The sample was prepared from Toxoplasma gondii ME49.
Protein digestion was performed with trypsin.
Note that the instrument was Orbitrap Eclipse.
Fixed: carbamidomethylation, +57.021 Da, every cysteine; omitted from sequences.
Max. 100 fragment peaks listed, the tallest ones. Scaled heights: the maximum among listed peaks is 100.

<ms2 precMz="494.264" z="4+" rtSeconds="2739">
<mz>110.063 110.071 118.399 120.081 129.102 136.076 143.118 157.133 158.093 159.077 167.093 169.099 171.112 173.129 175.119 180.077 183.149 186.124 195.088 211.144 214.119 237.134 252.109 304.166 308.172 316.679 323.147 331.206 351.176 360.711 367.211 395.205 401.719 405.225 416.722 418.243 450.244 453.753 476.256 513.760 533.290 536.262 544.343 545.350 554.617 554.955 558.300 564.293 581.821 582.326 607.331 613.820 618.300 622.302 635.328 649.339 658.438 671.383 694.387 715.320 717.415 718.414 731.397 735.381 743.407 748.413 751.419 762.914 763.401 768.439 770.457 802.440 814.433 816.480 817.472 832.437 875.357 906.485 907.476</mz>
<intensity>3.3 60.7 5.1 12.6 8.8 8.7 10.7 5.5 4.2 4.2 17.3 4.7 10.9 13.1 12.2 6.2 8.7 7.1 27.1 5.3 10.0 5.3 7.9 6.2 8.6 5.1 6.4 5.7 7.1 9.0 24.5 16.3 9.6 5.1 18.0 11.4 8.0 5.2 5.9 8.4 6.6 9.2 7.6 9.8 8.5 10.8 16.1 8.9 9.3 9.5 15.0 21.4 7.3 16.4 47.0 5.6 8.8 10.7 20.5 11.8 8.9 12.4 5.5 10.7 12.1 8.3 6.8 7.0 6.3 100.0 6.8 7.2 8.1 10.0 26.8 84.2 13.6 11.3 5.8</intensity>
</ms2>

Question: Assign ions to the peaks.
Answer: 175.119: y1; 331.206: y3; 418.243: y4; 622.302: y6; 735.381: y7; 832.437: y8; 416.722: y8^2; 513.760: y10^2; 613.820: y12^2; 762.914: y16^2; 554.617: y17^3; 214.119: b2; 450.244: b4; 564.293: b6; 635.328: b7; 748.413: b8; 158.093: y1-NH3; 558.300: y6-CH4SO; 671.383: y7-CH4SO; 768.439: y8-CH4SO; 814.433: y8-H2O; 581.821: y12-CH4SO^2; 618.300: b7-NH3; 731.397: b8-NH3; 186.124: a2; 607.331: a7; 252.109: internal HGG; 308.172: internal LGH; 323.147: internal HGGA; 351.176: internal NVH; 395.205: internal SLGH; 405.225: internal LGHP; 110.071: imm(H); 554.955: y17^3 13C; 582.326: y12-CH4SO^2 13C

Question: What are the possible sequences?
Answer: VNVHGGAISLGHPLGM[Oxidation]SGVR
Conf.: high

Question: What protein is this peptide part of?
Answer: Acetyl-CoA acetyltransferase (TGME49_301120, A0A125YTZ3), residues 358 to 377.

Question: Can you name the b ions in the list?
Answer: b2, b4, b6, b7 and b8.